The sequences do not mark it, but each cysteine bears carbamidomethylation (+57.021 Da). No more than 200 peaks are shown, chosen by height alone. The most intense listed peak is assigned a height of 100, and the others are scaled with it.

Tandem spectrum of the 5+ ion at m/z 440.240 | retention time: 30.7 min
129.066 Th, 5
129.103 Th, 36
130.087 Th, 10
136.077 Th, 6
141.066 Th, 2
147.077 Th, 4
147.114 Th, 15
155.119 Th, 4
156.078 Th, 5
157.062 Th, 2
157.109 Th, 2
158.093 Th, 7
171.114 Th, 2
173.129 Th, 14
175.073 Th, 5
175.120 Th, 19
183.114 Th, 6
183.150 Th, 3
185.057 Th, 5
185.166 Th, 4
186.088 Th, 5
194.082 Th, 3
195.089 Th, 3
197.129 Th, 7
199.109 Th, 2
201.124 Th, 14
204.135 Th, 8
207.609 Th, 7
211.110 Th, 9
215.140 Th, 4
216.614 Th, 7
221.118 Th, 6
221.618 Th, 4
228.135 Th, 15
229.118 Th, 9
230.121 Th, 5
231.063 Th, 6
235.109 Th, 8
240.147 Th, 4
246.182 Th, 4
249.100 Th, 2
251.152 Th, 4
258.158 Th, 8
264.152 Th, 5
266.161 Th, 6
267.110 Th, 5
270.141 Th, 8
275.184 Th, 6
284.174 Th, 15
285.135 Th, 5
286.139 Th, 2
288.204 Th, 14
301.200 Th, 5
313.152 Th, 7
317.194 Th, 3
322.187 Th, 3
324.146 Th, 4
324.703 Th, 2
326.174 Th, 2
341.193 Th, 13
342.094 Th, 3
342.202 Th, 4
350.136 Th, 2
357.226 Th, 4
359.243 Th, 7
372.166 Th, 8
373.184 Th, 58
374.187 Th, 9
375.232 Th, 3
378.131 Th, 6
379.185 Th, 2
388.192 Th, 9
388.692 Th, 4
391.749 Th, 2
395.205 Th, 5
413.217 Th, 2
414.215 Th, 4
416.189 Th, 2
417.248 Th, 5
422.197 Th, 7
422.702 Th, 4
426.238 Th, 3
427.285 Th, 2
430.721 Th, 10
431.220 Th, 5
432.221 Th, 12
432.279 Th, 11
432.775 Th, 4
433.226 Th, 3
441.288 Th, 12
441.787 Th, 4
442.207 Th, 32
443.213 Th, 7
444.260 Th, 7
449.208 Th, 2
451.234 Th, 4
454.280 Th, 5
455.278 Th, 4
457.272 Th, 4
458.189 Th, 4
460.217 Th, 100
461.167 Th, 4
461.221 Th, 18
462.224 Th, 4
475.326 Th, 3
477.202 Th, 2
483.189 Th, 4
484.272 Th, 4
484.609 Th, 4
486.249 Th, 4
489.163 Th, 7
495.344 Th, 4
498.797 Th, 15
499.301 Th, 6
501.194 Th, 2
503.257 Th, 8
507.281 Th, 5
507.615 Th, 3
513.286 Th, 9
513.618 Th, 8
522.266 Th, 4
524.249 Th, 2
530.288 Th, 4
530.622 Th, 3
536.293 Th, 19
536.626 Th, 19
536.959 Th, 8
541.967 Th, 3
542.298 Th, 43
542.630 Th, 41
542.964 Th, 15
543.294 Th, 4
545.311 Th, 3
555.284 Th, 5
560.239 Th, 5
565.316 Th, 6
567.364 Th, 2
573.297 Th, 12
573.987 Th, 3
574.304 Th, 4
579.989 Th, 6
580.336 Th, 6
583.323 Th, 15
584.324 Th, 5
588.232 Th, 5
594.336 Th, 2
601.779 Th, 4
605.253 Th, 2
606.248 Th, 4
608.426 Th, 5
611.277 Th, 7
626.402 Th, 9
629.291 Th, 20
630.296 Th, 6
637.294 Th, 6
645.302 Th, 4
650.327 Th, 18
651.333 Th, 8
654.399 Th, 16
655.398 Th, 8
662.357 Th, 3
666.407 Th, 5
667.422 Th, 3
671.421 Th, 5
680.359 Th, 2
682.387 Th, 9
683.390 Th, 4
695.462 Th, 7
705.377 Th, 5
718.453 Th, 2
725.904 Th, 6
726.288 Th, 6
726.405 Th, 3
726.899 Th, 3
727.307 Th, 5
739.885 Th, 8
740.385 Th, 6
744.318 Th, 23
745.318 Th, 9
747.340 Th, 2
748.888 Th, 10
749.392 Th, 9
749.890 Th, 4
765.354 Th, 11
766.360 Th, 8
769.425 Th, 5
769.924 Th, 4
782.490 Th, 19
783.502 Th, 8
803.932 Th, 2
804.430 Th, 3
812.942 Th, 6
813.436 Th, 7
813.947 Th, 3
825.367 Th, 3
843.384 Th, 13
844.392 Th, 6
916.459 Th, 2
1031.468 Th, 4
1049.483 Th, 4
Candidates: {"RTDSLSSLRPIKVDSQ[Deamidated]EHK": "secure"}
Formula: C92H157N29O33 | Bonds covered: 14 of 18 | Protein match: Beta-crystallin B2 (CRYBB2, P43320) | Residues: 90-108 | Residues whose order the peaks leave open: R1-T2, R9-I11, S15-Q16
Fragment assignments:
460.217	b(4)
373.184	b(3)
542.298	y(14)(3+)
542.630	y(14)(3+) iso1
129.103	y(1)-18
442.207	b(4)-18
744.318	y(6)
629.291	y(5)
461.221	b(4) iso1
542.964	y(14)(3+) iso2
147.114	y(1)
284.174	y(2)
843.384	y(7)
573.297	b(5)
432.221	a(4)
130.087	y(1)-17
430.721	b(8)(2+)
513.286	y(13)(3+)
745.318	y(6) iso1
374.187	b(3) iso1
258.158	b(2)
513.618	y(13)(3+) iso1
444.260	internal SSLR
443.213	b(4)-18 iso1
422.197	y(7)(2+)
611.277	y(5)-18
630.296	y(5) iso1
266.161	y(2)-18
844.392	y(7) iso1
812.942	y(14)(2+)
725.904	y(12)(2+)
579.989	y(15)(3+)
431.220	b(8)(2+) iso1
454.280	internal SLRP
555.284	b(5)-18
769.425	y(13)(2+)
395.205	y(3)-18
543.294	y(14)(3+) iso3
574.304	b(5) iso1
422.702	y(7)(2+) iso1
769.924	y(13)(2+) iso1
462.224	b(4) iso2
357.226	internal SLR
484.609	y(12)(3+) iso1
484.272	y(12)(3+)
486.249	y(8)(2+)
495.344	internal RPIK
483.189	internal SQ[Deamidated]EH
240.147	b(2)-18
726.405	y(12)(2+) iso1
804.430	y(14)-17(2+)
433.226	a(4) iso1
825.367	y(7)-18
803.932	y(14)-18(2+)
413.217	y(3)
524.249	y(4)-18

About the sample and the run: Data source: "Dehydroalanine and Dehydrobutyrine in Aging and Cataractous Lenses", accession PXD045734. The biological material was derived from Homo sapiens. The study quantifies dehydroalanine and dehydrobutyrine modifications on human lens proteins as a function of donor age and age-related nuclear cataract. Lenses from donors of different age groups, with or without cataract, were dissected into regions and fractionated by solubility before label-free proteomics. Sample conditions: material: lens fiber cells; extract: urea-insoluble fraction; lens region: outer nucleus. The protease here was trypsin. Note that the data were acquired on Q Exactive with HCD fragmentation.